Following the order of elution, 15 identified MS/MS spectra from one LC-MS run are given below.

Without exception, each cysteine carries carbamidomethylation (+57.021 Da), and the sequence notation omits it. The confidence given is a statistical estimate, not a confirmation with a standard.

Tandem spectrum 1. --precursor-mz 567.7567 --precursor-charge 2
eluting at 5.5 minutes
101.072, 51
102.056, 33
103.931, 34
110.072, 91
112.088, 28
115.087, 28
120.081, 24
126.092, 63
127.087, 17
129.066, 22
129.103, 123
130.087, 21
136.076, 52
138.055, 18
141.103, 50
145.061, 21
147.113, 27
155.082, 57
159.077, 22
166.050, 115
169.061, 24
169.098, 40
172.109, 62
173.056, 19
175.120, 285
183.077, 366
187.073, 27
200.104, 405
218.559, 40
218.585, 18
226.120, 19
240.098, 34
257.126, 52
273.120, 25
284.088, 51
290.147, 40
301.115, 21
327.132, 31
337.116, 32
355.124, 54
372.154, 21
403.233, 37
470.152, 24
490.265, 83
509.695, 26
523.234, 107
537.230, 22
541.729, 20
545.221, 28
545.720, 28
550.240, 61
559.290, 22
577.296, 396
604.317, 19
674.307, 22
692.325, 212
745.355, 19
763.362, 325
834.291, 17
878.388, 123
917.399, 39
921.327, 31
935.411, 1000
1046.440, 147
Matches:
  AQGDADSSLDR	very high, 99%
Calculated monoisotopic mass: 1133.4949 Da
Precursor mass error: +3.5 ppm
Precursor neutral mass: 1133.499 Da
Fragment assignments:
y1 175.120
y2 290.147
y3 403.233
y4 490.265
y5 577.296
y6 692.325
y7 763.362
y8 878.388
y9 935.411
b2 200.104
b3 257.126
b4 372.154
y2-NH3 273.120
y5-H2O 559.290
y6-H2O 674.307
y7-H2O 745.355
y9-H2O 917.399
y10-NH3 1046.440
y10-H2O++ 523.234
b2-NH3 183.077
b3-NH3 240.098
b4-NH3 355.124
a2 172.109
internal GD-CO 145.061
internal DA-CO 159.077
internal GD 173.056
internal DA 187.073
internal QGD 301.115
imm(Q) 101.072
imm(R-NH3) 112.088

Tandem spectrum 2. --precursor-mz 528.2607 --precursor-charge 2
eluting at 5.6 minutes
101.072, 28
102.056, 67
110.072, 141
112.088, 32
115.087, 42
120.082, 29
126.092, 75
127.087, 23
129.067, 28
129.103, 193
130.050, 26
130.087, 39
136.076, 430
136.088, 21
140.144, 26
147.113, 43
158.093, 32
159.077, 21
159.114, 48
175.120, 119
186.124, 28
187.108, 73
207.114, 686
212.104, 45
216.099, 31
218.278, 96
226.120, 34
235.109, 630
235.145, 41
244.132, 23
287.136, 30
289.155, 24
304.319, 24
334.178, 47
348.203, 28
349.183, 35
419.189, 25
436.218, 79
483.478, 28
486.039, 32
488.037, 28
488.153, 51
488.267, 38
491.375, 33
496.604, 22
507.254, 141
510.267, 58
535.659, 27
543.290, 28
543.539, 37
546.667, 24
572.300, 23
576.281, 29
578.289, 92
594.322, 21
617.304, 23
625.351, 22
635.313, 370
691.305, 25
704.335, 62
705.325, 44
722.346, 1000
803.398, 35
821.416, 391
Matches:
  AYVSGAASSSR	very high, 99%
Calculated monoisotopic mass: 1054.5043 Da
Precursor mass error: +2.4 ppm
Precursor neutral mass: 1054.507 Da
Fragment assignments:
y1 175.120
y3 349.183
y4 436.218
y5 507.254
y6 578.289
y7 635.313
y8 722.346
y9 821.416
b2 235.109
b3 334.178
y1-NH3 158.093
y4-NH3 419.189
y7-H2O 617.304
y8-H2O 704.335
y8-NH3 705.325
y9-H2O 803.398
a2 207.114
internal GA-CO 101.072
internal GA 129.067
internal AS 159.077
internal VS-CO 159.114
internal VS 187.108
internal SGA 216.099
internal VSG-H2O 226.120
internal VSG 244.132
internal SGAA 287.136
imm(R-NH3) 112.088
imm(Y) 136.076

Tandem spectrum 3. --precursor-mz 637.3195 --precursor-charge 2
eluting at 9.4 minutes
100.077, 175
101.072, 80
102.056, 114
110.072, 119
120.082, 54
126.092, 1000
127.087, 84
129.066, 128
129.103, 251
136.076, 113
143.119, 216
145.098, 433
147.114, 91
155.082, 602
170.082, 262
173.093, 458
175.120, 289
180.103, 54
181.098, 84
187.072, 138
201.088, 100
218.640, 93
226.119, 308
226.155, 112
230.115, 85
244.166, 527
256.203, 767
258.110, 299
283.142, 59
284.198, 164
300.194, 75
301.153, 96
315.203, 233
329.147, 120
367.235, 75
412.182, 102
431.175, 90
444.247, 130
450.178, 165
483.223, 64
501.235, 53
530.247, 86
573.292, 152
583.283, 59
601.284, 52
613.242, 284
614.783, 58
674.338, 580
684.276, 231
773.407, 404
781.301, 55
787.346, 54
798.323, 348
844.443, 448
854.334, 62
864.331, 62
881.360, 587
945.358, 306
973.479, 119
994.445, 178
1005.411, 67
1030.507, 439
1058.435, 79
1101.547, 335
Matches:
  ATAGEAVTEEAPK	very high, 99%
Calculated monoisotopic mass: 1272.6198 Da
Precursor mass error: +3.7 ppm
Precursor neutral mass: 1272.624 Da
Fragment assignments:
y1 147.114
y2 244.166
y3 315.203
y4 444.247
y5 573.292
y6 674.338
y7 773.407
y8 844.443
y9 973.479
y11 1101.547
b2 173.093
b4 301.153
b6 501.235
y1-H2O 129.103
y2-H2O 226.155
b2-H2O 155.082
b3-H2O 226.119
b4-H2O 283.142
b5-H2O 412.182
b6-H2O 483.223
a2 145.098
internal AG-CO 101.072
internal AG 129.066
internal GE 187.072
internal EA 201.088
internal TAG 230.115
internal AGE 258.110
internal AGEA 329.147
internal TEEA 431.175
imm(E) 102.056

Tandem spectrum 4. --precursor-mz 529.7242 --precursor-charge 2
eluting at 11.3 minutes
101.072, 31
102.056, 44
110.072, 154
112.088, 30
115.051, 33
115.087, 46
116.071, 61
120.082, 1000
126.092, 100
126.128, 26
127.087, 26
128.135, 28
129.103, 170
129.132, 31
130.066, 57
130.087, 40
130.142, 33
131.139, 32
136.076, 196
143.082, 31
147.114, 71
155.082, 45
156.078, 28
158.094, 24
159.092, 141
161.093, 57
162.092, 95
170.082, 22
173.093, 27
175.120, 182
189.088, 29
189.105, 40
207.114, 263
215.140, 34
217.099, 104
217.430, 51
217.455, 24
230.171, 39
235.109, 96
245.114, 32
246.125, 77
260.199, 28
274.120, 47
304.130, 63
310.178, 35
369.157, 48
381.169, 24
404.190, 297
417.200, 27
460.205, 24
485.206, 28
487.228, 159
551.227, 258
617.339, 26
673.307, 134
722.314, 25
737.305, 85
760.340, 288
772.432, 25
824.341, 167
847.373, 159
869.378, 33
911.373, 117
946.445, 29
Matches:
  FSSWM[+15.9949]GGDR	very high, 99%
Calculated monoisotopic mass: 1057.4287 Da
Precursor mass error: +4.8 ppm
Precursor neutral mass: 1057.434 Da
Fragment assignments:
y1 175.120
y4 404.190
y5 551.227
y6 737.305
y6++ 369.157
y7 824.341
y8 911.373
b2 235.109
y1-NH3 158.094
y5-CH4SO 487.228
y6-CH4SO 673.307
y7-CH4SO 760.340
y8-CH4SO 847.373
b2-H2O 217.099
b3-H2O 304.130
a2 207.114
internal GG 115.051
internal SW-CO 246.125
internal SW 274.120
imm(R-NH3) 112.088
imm(F) 120.082
imm(W) 159.092

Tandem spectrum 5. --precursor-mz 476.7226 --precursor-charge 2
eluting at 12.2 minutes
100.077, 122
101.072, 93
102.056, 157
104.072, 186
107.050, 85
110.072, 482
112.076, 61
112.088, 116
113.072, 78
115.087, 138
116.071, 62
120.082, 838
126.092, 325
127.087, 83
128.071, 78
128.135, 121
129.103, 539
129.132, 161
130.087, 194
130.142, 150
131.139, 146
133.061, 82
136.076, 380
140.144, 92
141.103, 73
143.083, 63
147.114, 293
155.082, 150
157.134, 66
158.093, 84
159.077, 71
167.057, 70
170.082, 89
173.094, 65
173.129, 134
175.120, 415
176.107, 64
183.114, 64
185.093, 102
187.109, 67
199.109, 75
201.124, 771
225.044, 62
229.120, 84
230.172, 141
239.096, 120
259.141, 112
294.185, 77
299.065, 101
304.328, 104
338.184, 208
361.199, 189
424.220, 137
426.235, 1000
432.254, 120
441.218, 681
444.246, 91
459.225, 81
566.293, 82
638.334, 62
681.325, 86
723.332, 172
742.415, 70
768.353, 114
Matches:
  [+42.0106]-AASDVEYR	high, 90%
Calculated monoisotopic mass: 951.4298 Da
Precursor mass error: +0.9 ppm
Precursor neutral mass: 951.431 Da
Fragment assignments:
y1 175.120
y2 338.184
y4 566.293
y5 681.325
y6 768.353
b2 185.093
y1-NH3 158.093
imm(E) 102.056
imm(R-NH3) 112.088
imm(Y) 136.076

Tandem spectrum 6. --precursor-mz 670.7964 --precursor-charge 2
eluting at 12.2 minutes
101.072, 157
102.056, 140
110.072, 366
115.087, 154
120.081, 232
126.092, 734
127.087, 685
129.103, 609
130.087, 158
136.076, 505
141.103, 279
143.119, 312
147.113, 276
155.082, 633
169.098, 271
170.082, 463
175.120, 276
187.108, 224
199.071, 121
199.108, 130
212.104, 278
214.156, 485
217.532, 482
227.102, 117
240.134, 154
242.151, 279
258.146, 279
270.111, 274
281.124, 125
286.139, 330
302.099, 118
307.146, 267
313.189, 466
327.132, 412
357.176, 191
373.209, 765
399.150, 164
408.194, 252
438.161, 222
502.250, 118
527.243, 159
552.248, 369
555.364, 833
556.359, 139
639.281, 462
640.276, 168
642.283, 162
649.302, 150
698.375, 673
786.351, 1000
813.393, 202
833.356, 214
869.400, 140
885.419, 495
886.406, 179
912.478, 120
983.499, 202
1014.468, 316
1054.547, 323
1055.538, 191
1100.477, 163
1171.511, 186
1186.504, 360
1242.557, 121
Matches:
  GPGDEVFSGSTCK	very high, 99%
Calculated monoisotopic mass: 1339.5714 Da
Precursor mass error: +5.1 ppm
Precursor neutral mass: 1339.578 Da
Fragment assignments:
y1 147.113
y2 307.146
y3 408.194
y5 552.248
y6 639.281
y7 786.351
y8 885.419
y9 1014.468
y11 1186.504
y12++ 642.283
b2 155.082
b3 212.104
b4 327.132
y1-H2O 129.103
y1-NH3 130.087
b5-H2O 438.161
a2 127.087
internal PGD 270.111
internal GDE 302.099
internal PGDE 399.150
imm(E) 102.056
imm(F) 120.081
y6 isotope 640.276

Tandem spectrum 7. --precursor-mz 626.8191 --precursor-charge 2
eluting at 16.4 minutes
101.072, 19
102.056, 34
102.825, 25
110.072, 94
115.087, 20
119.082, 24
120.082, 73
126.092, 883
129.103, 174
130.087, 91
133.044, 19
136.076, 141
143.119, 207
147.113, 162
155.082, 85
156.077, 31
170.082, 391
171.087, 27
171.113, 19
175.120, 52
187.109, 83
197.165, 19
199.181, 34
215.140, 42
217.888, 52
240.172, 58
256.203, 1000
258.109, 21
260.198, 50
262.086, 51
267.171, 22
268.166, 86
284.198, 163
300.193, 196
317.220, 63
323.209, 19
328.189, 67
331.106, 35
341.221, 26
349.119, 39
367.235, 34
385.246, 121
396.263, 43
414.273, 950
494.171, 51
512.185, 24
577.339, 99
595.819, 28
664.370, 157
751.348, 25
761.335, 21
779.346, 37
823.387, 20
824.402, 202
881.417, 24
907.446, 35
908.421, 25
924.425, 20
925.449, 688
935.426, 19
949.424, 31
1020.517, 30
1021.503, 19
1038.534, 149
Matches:
  K[+86.0004]LTCSYPGIK	very high, 99%
Calculated monoisotopic mass: 1251.6169 Da
Precursor mass error: +5.4 ppm
Precursor neutral mass: 1251.624 Da
Fragment assignments:
y1 147.113
y2 260.198
y3 317.220
y4 414.273
y5 577.339
y6 664.370
y7 824.402
y8 925.449
y9 1038.534
b2 328.189
y1-H2O 129.103
y1-NH3 130.087
y4-H2O 396.263
y8-H2O 907.446
y8-NH3 908.421
y9-H2O 1020.517
y9-NH3 1021.503
a1 187.109
a2 300.193
internal GI-CO 143.119
internal PG 155.082
internal GI 171.113
internal LT 215.140
internal TC 262.086
internal PGI 268.166
internal TCS-H2O 331.106
internal TCS 349.119
internal TCSY 512.185
imm(C(cam)) 133.044
imm(Y) 136.076

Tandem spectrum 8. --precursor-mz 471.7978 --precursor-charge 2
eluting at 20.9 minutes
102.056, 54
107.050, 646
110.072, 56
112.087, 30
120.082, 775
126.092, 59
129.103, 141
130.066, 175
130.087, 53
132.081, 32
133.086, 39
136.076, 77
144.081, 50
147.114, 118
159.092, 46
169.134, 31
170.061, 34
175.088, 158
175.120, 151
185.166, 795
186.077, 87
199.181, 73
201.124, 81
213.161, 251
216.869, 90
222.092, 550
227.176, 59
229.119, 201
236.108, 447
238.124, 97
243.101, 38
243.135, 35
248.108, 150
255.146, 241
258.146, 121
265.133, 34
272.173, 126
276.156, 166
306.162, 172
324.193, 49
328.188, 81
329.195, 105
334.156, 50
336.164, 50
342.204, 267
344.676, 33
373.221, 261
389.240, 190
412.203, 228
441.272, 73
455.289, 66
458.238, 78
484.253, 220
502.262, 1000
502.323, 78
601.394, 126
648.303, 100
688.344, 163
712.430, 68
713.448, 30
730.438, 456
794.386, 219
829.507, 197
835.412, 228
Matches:
  IVEVLIEK	very high, 99%
Calculated monoisotopic mass: 941.5797 Da
Precursor mass error: +1.4 ppm
Precursor neutral mass: 941.581 Da
Fragment assignments:
y1 147.114
y2 276.156
y3 389.240
y4 502.323
y5 601.394
y6 730.438
y7 829.507
b2 213.161
b3 342.204
b4 441.272
y1-H2O 129.103
y1-NH3 130.087
y2-H2O 258.146
y6-H2O 712.430
b3-H2O 324.193
a2 185.166
internal VEV 328.188
internal EVLI 455.289
imm(E) 102.056

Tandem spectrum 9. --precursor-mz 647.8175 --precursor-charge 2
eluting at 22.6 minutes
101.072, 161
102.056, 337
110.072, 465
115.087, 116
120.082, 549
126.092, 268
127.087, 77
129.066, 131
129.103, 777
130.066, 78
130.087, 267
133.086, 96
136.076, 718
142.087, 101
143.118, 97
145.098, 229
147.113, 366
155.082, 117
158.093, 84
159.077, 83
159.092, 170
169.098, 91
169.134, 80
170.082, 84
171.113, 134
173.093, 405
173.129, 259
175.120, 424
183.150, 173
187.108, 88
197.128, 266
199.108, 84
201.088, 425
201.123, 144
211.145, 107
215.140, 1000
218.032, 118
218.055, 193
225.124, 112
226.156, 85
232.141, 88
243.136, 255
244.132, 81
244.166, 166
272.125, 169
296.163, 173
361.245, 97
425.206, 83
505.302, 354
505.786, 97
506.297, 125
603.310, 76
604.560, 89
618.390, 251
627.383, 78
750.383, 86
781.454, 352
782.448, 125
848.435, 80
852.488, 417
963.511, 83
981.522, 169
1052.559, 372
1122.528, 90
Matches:
  TAASDVEEMITK	high, 90%
Calculated monoisotopic mass: 1293.6122 Da
Precursor mass error: +6.3 ppm
Precursor neutral mass: 1293.620 Da
Fragment assignments:
y1 147.113
y3 361.245
y6 750.383
y10 1122.528
b2 173.093
b3 244.132
y1-H2O 129.103
y1-NH3 130.087
y5-H2O 603.310
b2-H2O 155.082
a2 145.098
imm(E) 102.056

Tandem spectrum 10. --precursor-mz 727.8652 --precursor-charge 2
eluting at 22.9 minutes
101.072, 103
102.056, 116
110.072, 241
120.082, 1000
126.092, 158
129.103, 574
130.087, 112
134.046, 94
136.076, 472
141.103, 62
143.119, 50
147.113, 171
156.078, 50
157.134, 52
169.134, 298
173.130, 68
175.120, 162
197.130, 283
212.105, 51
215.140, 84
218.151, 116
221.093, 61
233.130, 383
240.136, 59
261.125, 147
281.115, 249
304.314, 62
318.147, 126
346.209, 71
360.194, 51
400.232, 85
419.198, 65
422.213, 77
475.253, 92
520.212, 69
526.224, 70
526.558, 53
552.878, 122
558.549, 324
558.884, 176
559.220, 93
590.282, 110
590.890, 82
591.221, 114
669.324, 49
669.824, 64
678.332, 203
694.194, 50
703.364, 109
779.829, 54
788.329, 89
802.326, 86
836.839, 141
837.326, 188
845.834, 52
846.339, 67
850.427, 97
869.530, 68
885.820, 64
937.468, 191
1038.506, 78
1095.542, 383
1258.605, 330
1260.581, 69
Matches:
  VPYGTSFLDEQAK	very high, 99%
Calculated monoisotopic mass: 1453.7089 Da
Precursor mass error: +4.8 ppm
Precursor neutral mass: 1453.716 Da
Fragment assignments:
y1 147.113
y2 218.151
y3 346.209
y4 475.253
y5 590.282
y6 703.364
y7 850.427
y8 937.468
y9 1038.506
y10 1095.542
y11 1258.605
y12++ 678.332
b2 197.130
b3 360.194
y1-H2O 129.103
y1-NH3 130.087
y12-H2O++ 669.324
y12-NH3++ 669.824
a2 169.134
internal YG 221.093
internal PY-CO 233.130
internal PY 261.125
internal PYG 318.147
internal PYGT 419.198
imm(Q) 101.072
imm(E) 102.056
imm(F) 120.082
imm(Y) 136.076

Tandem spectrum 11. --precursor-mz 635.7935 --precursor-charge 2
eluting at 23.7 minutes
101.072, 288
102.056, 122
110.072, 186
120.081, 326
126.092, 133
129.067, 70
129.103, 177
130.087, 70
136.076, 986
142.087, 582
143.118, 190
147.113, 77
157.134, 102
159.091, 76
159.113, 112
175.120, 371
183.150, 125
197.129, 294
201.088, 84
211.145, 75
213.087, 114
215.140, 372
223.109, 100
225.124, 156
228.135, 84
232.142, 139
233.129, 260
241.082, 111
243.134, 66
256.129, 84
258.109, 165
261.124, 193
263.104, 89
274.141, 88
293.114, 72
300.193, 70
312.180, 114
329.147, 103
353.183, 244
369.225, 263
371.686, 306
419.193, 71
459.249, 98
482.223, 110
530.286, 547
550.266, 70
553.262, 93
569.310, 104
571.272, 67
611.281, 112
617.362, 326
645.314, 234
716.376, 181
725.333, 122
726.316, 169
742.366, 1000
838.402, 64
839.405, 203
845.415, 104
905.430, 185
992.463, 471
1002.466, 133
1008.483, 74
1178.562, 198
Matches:
  FDYEFAEPPR	very high, 99%
Calculated monoisotopic mass: 1269.5666 Da
Precursor mass error: +4.6 ppm
Precursor neutral mass: 1269.572 Da
Fragment assignments:
y1 175.120
y3 369.225
y5 569.310
y6 716.376
y7 845.415
y8 1008.483
b2 263.104
imm(E) 102.056
imm(F) 120.081
imm(Y) 136.076

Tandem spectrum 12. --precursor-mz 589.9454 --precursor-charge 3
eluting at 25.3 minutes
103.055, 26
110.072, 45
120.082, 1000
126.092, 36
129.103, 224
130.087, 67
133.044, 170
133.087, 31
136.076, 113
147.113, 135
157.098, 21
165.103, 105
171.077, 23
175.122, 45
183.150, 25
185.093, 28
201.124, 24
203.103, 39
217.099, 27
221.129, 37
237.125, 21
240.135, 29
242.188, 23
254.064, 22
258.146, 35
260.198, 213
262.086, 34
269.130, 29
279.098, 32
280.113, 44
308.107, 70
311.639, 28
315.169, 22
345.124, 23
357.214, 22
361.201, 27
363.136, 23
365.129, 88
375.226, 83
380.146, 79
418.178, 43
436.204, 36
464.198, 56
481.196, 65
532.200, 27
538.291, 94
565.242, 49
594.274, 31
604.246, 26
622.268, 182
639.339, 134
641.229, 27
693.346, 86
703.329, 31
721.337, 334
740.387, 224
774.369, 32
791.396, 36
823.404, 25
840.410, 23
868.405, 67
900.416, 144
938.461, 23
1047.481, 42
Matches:
  KECFGVFCTTYDLK	very high, 99%
Calculated monoisotopic mass: 1766.8008 Da
Precursor mass error: +7.7 ppm
Precursor neutral mass: 1766.814 Da
Fragment assignments:
y1 147.113
y2 260.198
y3 375.226
y4 538.291
y5 639.339
y6 740.387
y7 900.416
y8 1047.481
b2 258.146
b3 418.178
b4 565.242
b5 622.268
b5++ 311.639
b6 721.337
b7 868.405
y1-H2O 129.103
y1-NH3 130.087
y2-H2O 242.188
y3-H2O 357.214
b2-H2O 240.135
b6-H2O 703.329
a5 594.274
a6 693.346
a7 840.410
internal GV 157.098
internal TT-H2O 185.093
internal TT 203.103
internal CT 262.086
internal YD 279.098
internal CF-CO 280.113
internal CF 308.107
internal CTT-H2O 345.124
internal CTT 363.136
internal CFG 365.129
internal TYD 380.146
internal CFGV 464.198
internal TTYD 481.196
imm(F) 120.082
imm(C(cam)) 133.044
imm(Y) 136.076

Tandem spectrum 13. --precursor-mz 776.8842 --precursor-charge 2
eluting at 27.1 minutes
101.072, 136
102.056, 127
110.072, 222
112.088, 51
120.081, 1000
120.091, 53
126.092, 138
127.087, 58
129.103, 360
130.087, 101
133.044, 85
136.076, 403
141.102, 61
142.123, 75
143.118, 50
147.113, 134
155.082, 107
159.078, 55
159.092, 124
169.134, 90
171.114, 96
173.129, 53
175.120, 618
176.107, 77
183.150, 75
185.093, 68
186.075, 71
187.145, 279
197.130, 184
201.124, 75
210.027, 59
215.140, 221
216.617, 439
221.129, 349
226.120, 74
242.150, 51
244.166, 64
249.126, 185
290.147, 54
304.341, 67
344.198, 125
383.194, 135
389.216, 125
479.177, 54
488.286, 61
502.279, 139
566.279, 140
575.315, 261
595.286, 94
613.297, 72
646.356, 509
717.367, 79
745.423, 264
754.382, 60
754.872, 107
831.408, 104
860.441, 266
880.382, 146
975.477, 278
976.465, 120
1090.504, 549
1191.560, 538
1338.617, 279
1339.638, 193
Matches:
  LTFTDDDVASVVDR	very high, 99%
Calculated monoisotopic mass: 1551.7417 Da
Precursor mass error: +7.8 ppm
Precursor neutral mass: 1551.754 Da
Fragment assignments:
y1 175.120
y2 290.147
y3 389.216
y4 488.286
y5 575.315
y6 646.356
y7 745.423
y9 975.477
y10 1090.504
y11 1191.560
y12 1338.617
b2 215.140
b2-H2O 197.130
b3-H2O 344.198
a2 187.145
internal VA-CO 143.118
internal AS 159.078
internal VA 171.114
internal TF-CO 221.129
internal TF 249.126
internal FTDD 479.177
imm(R-NH3) 112.088
imm(F) 120.081
y9 isotope 976.465
y12 isotope 1339.638

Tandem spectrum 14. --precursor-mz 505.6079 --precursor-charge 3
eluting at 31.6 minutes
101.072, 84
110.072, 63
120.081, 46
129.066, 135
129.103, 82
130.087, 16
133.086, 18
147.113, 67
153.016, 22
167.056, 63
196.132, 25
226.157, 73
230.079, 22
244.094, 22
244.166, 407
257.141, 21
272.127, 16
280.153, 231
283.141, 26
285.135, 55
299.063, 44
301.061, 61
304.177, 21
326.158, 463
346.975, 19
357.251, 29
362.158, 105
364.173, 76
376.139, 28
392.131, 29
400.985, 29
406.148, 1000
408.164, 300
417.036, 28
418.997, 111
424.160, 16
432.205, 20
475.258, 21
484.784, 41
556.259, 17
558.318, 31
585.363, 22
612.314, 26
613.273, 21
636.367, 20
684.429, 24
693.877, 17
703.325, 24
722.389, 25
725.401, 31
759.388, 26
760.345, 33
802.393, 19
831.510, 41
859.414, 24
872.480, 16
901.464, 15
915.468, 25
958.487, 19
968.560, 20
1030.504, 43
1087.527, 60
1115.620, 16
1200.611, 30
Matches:
  AGDGVFHFVVEIPK	very high, 99%
Calculated monoisotopic mass: 1513.7929 Da
Precursor mass error: +5.9 ppm
Precursor neutral mass: 1513.802 Da
Fragment assignments:
y1 147.113
y2 244.166
y3 357.251
y5 585.363
y6 684.429
y8 968.560
y8++ 484.784
y9 1115.620
y9++ 558.318
y11++ 636.367
y12++ 693.877
y13++ 722.389
b2 129.066
b3 244.094
y1-H2O 129.103
y1-NH3 130.087
y2-H2O 226.157
a2 101.072
internal GDG 230.079
internal DGV 272.127
internal FHF 432.205
internal FVVE 475.258
imm(H) 110.072
imm(F) 120.081

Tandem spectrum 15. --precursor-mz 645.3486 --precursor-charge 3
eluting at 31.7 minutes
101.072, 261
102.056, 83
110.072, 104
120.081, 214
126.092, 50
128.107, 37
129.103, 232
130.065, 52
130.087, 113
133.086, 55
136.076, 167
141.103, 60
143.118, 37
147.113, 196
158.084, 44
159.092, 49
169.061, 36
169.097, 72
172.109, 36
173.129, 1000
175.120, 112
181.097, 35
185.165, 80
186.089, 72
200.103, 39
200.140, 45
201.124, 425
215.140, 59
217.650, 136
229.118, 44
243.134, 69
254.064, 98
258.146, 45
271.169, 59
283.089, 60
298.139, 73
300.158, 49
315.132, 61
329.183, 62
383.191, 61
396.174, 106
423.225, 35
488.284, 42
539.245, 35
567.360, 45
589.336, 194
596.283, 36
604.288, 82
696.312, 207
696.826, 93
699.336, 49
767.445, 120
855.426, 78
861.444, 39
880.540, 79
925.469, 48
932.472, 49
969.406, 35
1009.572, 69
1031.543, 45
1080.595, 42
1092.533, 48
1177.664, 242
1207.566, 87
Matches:
  SLQADLEPAEIAEHLAVK	very high, 99%
Calculated monoisotopic mass: 1933.0157 Da
Precursor mass error: +4.3 ppm
Precursor neutral mass: 1933.024 Da
Fragment assignments:
y1 147.113
y5 567.360
y7 767.445
y9 1009.572
y11 1177.664
y11++ 589.336
b2 201.124
b3 329.183
b9 925.469
y1-H2O 129.103
y1-NH3 130.087
b4-NH3 383.191
a2 173.129
internal PA-CO 141.103
internal PA 169.097
internal QA-CO 172.109
internal QA 200.103
internal LE-CO 215.140
internal DL 229.118
internal LE 243.134
internal EPA 298.139
internal ADL 300.158
internal QAD 315.132
imm(Q) 101.072
imm(E) 102.056
imm(H) 110.072

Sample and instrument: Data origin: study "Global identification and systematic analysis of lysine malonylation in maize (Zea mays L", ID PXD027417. The sample was obtained from Zea mays. Qualitative survey of lysine malonylation in maize young leaves. Leaf protein pooled from three plants was digested, fractionated and enriched with an anti-malonyllysine antibody, then analysed by LC-MS/MS to map malonylation sites; there is no comparison between conditions. Experimental condition: strain: Qingnong-11; material: young leaves; time: four-leaf stage; setting: greenhouse, 25 °C; extract: anti-malonyllysine antibody enrichment of tryptic peptides. Proteolysis was carried out with trypsin. For these measurements the instrument was Q Exactive Plus and fragmentation was done by HCD.